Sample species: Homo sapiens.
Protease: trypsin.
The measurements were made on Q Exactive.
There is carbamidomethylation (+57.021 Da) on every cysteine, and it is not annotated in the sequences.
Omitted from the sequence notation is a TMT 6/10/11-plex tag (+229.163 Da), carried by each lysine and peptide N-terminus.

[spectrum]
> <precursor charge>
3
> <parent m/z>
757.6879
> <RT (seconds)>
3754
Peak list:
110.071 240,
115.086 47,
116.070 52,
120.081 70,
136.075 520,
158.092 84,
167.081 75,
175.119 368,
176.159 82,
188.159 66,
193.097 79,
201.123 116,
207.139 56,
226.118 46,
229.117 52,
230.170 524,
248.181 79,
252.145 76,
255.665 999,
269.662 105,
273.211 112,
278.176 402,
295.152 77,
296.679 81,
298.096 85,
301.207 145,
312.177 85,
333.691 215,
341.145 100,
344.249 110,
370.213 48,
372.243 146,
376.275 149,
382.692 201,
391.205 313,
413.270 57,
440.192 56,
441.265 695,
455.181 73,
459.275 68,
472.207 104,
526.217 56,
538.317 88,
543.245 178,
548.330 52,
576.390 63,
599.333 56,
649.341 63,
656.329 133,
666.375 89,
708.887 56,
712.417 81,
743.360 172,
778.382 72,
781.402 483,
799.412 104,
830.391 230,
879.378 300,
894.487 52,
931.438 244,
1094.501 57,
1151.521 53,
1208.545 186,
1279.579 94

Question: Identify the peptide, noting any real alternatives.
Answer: AAS(+79.97)PQDLAGGYTSSLACHR - almost certain, 99%

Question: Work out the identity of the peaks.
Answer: 441.265 = b3-H3PO4; 230.170 = whole tag; 136.075 = imm. Y; 781.402 = b6-H3PO4; 175.119 = y1; 879.378 = b6; 931.438 = y8; 110.071 = imm. H; 830.391 = y7; 1208.545 = y11; 543.245 = y4; 743.360 = y6; 372.243 = b2; 301.207 = b1; 656.329 = y5; 201.123 = int. SL; 273.211 = a1; 344.249 = a2; 472.207 = y3; 341.145 = int. PQD; 1279.579 = y12; 666.375 = b5-H3PO4; 538.317 = b4-H3PO4; 312.177 = y2; 298.096 = int. CH; 158.092 = y1-NH3; 295.152 = y2-NH3; 455.181 = y3-NH3; 1094.501 = y9; 526.217 = y4-NH3; 1151.521 = y10; 894.487 = b7-H3PO4; 229.117 = int. DL; 226.118 = int. PQ

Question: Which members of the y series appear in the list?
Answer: y1, y2, y3, y4, y5, y6, y7, y8, y9, y10, y11 and y12.